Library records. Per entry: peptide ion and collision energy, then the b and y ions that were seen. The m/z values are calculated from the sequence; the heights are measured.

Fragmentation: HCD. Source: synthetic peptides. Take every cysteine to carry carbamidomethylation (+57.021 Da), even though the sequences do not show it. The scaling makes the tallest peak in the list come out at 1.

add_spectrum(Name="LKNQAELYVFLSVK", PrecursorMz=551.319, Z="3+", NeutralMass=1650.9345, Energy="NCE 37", mzs=[147.113, 242.186, 246.181, 278.166, 297.186, 333.213, 342.687, 356.229, 446.297, 484.288, 555.325, 593.366, 684.367, 692.434, 797.452, 855.497, 960.515, 968.582], intensities=[0.356, 0.110, 0.247, 0.027, 0.027, 0.630, 0.027, 0.055, 0.411, 0.082, 0.082, 1.000, 0.315, 0.753, 0.219, 0.452, 0.096, 0.123], assignment=["y1", "b2", "y2", "b5²⁺", "y5²⁺", "y3", "b6²⁺", "b3", "y4", "b4", "b5", "y5", "b6", "y6", "b7", "y7", "b8", "y8"])

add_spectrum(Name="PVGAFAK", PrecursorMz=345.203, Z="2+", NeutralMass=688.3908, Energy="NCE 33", mzs=[147.113, 197.128, 218.150, 254.150, 325.187, 365.218, 436.255, 472.255, 493.277, 592.345], intensities=[1.000, 0.150, 0.450, 0.140, 0.150, 0.290, 0.100, 0.030, 0.660, 0.360], assignment=["y1", "b2", "y2", "b3", "b4", "y3", "y4", "b5", "y5", "y6"])

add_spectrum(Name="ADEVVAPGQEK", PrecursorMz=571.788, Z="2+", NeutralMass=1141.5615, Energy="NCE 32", mzs=[147.113, 187.071, 276.155, 279.648, 316.114, 404.214, 415.182, 461.235, 514.251, 558.288, 629.325, 728.394, 827.462, 956.505], intensities=[0.050, 0.250, 0.030, 0.020, 0.430, 0.030, 0.190, 0.080, 0.040, 1.000, 0.670, 0.560, 0.130, 0.030], assignment=["y1", "b2", "y2", "y5²⁺", "b3", "y3", "b4", "y4", "b5", "y5", "y6", "y7", "y8", "y9"])

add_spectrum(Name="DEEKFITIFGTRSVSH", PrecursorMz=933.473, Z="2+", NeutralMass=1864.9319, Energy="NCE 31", mzs=[156.077, 243.109, 245.077, 374.119, 429.209, 502.214, 585.310, 649.283, 682.870, 686.358, 743.379, 746.917, 762.367, 811.438, 812.422, 855.938, 863.415, 875.960, 890.448, 976.499, 1003.532, 1104.580, 1123.567, 1217.664, 1364.732, 1492.827, 1623.838, 1710.870], intensities=[0.514, 0.229, 0.257, 0.200, 0.057, 0.200, 0.029, 0.543, 0.057, 0.057, 0.486, 0.229, 0.314, 0.143, 0.029, 0.057, 0.114, 0.143, 0.771, 0.086, 0.371, 1.000, 0.029, 0.657, 0.543, 0.057, 0.057, 0.057], assignment=["y1", "y2", "b2", "b3", "y4", "b4", "y5", "b5", "y12²⁺", "y6", "y7", "y13²⁺", "b6", "y14²⁺", "b14²⁺", "b15²⁺", "b7", "y15²⁺", "y8", "b8", "y9", "y10", "b9", "y11", "y12", "y13", "b14", "b15"])

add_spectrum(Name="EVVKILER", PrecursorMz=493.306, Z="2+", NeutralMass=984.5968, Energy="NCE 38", mzs=[175.119, 229.118, 304.162, 328.187, 329.716, 379.250, 417.246, 428.784, 530.330, 569.366, 658.425, 757.493], intensities=[0.280, 0.350, 0.080, 0.020, 0.220, 0.110, 0.450, 0.020, 1.000, 0.020, 0.950, 0.750], assignment=["y1", "b2", "y2", "b3", "y5²⁺", "y6²⁺", "y3", "y7²⁺", "y4", "b5", "y5", "y6"])

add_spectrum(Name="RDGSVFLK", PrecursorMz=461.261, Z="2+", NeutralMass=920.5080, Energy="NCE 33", mzs=[147.113, 260.197, 407.265, 515.257, 662.326, 775.410], intensities=[0.480, 0.120, 0.010, 0.310, 1.000, 0.300], assignment=["y1", "y2", "y3", "b5", "b6", "b7"])

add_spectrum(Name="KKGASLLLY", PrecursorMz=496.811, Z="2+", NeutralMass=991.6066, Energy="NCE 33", mzs=[182.081, 257.197, 293.190, 295.165, 349.732, 385.256, 406.274, 472.288, 585.372, 698.456, 811.540], intensities=[0.620, 0.080, 0.020, 0.280, 0.120, 0.040, 0.040, 0.040, 0.310, 1.000, 0.290], assignment=["y1", "b2", "b6²⁺", "y2", "b7²⁺", "b4", "b8²⁺", "b5", "b6", "b7", "b8"])

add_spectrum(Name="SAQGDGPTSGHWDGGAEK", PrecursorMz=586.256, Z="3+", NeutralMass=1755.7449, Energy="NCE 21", mzs=[147.113, 159.076, 287.135, 344.156, 459.183, 461.235, 478.715, 516.205, 522.231, 572.755, 576.262, 621.281, 649.792, 707.305, 735.816, 762.342, 799.845, 835.364], intensities=[0.010, 0.190, 0.100, 0.040, 0.030, 0.020, 0.040, 0.010, 0.090, 0.020, 0.010, 0.090, 0.220, 0.130, 1.000, 0.020, 0.320, 0.010], assignment=["y1", "b2", "b3", "b4", "b5", "y5", "y9²⁺", "b6", "y10²⁺", "y11²⁺", "y6", "y12²⁺", "y13²⁺", "y14²⁺", "y15²⁺", "y7", "y16²⁺", "y17²⁺"])

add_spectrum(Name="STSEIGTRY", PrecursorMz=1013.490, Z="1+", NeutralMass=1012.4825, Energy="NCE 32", mzs=[189.087, 338.182, 405.162, 439.230, 496.251, 518.246, 609.336, 738.378, 825.410, 832.416], intensities=[0.130, 0.090, 0.650, 0.060, 0.140, 0.150, 1.000, 0.070, 0.080, 0.450], assignment=["b2", "y2", "b4", "y3", "y4", "b5", "y5", "y6", "y7", "b8"])